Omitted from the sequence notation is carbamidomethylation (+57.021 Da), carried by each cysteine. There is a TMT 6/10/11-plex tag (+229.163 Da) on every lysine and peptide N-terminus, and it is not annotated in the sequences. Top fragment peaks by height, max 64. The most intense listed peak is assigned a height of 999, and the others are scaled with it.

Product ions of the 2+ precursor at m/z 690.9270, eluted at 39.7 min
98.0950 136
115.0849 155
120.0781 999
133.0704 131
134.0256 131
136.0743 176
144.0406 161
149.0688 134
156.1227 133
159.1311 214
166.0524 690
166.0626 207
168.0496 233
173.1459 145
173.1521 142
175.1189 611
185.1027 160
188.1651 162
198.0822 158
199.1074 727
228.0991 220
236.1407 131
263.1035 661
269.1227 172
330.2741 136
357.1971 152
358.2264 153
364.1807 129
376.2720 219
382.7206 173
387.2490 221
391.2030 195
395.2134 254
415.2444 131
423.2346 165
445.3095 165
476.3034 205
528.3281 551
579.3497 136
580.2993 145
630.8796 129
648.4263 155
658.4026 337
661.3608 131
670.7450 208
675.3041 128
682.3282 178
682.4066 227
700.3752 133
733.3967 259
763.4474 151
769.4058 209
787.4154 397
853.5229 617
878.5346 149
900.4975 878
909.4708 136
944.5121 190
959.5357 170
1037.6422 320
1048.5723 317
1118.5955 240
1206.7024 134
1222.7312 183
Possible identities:
- NALPVVALAQR 0.90
Error: -4.1 ppm
Share of listed intensity explained: 17%
Cleavages seen: 4 of 10
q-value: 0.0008
Precursor neutral mass: 1379.839 Da
Order taken from the database: P4-Q10
Peak identities: 175.1189 is y1, 387.2490 is a2, 415.2444 is b2, 528.3281 is b3, 682.4066 is parent-NH3++, 853.5229 is y8, 1037.6422 is y10

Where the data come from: Conditions of this sample: organism: Haematococcus pluvialis; material: extracellular vesicles from culture medium; treatment: high light (350 µmol/m2/s) and sodium acetate (45 mM) stress; extract: exosome protein extraction kit, tryptic peptides; method: TMT labelling, HPLC fractionation, LC-MS/MS. Digestion was done with trypsin.